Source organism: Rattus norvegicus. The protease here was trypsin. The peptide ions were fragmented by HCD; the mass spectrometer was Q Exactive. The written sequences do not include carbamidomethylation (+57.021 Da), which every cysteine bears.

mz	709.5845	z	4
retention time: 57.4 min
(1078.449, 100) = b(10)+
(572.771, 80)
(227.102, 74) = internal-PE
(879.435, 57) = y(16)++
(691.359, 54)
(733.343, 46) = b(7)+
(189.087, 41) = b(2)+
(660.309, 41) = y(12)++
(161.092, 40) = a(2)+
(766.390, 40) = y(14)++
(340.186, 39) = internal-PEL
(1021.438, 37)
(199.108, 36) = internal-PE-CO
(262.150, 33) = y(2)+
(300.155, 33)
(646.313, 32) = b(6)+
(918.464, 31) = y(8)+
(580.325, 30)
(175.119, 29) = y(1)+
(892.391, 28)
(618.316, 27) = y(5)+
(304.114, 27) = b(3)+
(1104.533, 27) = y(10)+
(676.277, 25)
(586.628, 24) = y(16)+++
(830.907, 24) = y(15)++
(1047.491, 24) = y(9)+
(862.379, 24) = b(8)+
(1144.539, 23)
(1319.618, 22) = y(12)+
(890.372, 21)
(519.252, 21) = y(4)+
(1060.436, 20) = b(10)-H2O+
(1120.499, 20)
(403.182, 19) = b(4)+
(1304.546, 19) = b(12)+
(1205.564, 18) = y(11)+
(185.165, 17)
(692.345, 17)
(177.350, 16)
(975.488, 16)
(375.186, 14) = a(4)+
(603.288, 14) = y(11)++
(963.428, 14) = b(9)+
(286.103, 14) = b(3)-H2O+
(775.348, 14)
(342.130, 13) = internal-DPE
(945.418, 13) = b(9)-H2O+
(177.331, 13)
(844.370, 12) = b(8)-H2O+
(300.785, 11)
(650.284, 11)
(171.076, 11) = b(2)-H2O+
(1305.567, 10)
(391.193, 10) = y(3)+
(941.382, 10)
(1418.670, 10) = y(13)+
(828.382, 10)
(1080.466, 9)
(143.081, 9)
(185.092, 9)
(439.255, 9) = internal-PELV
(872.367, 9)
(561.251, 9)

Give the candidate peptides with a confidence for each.
TSDVKDSETDPELVNTGEGKDVQESR
Confidence: 0.99

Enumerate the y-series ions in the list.
y1, y2, y3, y4, y5, y8, y9, y10, y11, y12, y13, y14, y15 and y16.

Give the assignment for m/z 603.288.
Assignment for m/z 603.288: y(11)++, i.e. the last 11 residues (TGEGKDVQESR), charge 2+.